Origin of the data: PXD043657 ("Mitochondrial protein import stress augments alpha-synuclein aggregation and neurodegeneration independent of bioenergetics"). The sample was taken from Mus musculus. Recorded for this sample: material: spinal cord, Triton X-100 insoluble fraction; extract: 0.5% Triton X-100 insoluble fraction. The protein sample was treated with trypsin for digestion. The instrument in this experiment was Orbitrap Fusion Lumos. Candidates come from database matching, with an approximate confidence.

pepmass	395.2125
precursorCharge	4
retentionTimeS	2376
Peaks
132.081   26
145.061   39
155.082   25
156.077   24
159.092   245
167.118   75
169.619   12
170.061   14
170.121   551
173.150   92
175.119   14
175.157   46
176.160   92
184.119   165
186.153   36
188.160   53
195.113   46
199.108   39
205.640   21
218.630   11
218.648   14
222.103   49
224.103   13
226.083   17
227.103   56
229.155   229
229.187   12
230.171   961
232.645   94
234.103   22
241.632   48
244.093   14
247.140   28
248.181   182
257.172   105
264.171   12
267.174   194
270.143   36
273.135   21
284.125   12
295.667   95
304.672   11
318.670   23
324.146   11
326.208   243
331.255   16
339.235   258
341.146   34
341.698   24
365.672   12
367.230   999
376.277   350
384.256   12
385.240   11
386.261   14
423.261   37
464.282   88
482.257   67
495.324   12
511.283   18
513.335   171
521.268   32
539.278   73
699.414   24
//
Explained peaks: y1 +K(+229.16) at 376.277; y2 +H at 513.335; y2^2 at 257.172; y3 +W at 699.414; b1 +(+229.16)-H at 367.230; b1^2 at 184.119; b2 +N(+0.98) at 482.257; b2^2 at 241.632; b3 +G at 539.278; b3^2 at 270.143; b4^2 +P at 318.670; y2-H2O at 495.324; y3-NH3^2 at 341.698; b3-H2O at 521.268; a1 at 339.235; a3 at 511.283; int GP at 155.082; int PE-CO at 199.108; int EN-H2O at 226.083; int PE at 227.103; int EN at 244.093; int GPE at 284.125; int WH at 324.146; int PEN at 341.146; Imm-W at 159.092; tag ion at 230.171
Potential peptides:
#1 (+229.16)-HN(+0.98)GPENWHK(+229.16) [0.99]
Calculated mass: 1576.8152 Da
Share of listed intensity explained: 60%
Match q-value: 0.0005
Precursor neutral mass: 1576.821 Da